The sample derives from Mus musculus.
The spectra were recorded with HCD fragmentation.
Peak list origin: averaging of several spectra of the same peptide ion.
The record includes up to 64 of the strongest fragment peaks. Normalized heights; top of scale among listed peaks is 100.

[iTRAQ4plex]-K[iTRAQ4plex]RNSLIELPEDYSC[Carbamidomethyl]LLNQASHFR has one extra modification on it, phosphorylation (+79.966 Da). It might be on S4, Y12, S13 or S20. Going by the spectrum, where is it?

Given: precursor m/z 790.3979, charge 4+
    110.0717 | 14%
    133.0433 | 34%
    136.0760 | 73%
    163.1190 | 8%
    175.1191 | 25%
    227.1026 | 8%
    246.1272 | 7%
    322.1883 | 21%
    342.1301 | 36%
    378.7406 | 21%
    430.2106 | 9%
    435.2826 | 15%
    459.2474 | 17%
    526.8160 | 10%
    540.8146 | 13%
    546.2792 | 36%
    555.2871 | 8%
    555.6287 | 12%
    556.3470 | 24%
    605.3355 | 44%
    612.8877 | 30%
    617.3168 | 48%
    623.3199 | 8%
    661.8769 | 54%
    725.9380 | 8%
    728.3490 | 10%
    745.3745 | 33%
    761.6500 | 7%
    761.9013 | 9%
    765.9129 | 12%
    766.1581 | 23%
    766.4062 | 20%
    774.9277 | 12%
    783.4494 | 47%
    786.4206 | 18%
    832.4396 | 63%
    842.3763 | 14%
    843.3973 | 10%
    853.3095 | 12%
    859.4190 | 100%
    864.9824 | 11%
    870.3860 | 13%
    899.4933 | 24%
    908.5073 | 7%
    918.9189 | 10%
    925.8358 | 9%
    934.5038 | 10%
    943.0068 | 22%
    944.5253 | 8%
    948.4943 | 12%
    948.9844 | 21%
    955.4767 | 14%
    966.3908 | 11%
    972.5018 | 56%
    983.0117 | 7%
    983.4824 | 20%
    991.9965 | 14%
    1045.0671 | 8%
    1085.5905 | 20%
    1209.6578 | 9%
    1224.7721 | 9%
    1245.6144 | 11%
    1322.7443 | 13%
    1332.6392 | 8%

With the modification at S4, the peptide reads [iTRAQ4plex]-K[iTRAQ4plex]RNS[Phospho]LIELPEDYSC[Carbamidomethyl]LLNQASHFR. The ion evidence from b7^2+ at 605.3355, b8^2+ at 661.8769 and b11^2+ at 832.4396 matches a modified S4 and not a modification on Y12. A modification at S4 accounts for b7^2+ at 605.3355, b8^2+ at 661.8769 and b11^2+ at 832.4396, whereas one at S13 does not. A modification at S4 accounts for b11^2+ at 832.4396, y7 at 859.4190 and y8 at 972.5018, whereas one at S20 does not.

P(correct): 99%
Fragment annotation:
110.0717  immonium H
133.0433  immonium C(cam)
136.0760  immonium Y
175.1191  y1
227.1026  int(PE)
322.1883  y2
342.1301  int(PED)
378.7406  b4-H3PO4^2+
430.2106  y7^2+
435.2826  b5-H3PO4^2+
459.2474  y3
540.8146  b6^2+
546.2792  y4
555.2871  b11^3+
555.6287  b11^3+ isotope
556.3470  b7-H3PO4^2+
605.3355  b7^2+
612.8877  b8-H3PO4^2+
617.3168  y5
623.3199  y10^2+
661.8769  b8^2+
725.9380  b10-H3PO4^2+
728.3490  y6-NH3
745.3745  y6
765.9129  prec-H3PO4^4+
766.1581  prec-H3PO4^4+ isotope
766.4062  b10-NH3^2+
774.9277  b10^2+
783.4494  b11-H3PO4^2+
832.4396  b11^2+
859.4190  y7
864.9824  b12-H3PO4^2+
870.3860  y14^2+
908.5073  b13-H3PO4^2+
918.9189  y15^2+
948.9844  b13-NH3^2+
955.4767  y8-NH3
972.5018  y8
1045.0671  b15-H3PO4^2+
1085.5905  y9
1209.6578  b7
1224.7721  b8-H3PO4
1245.6144  y10
1322.7443  b8
1332.6392  y11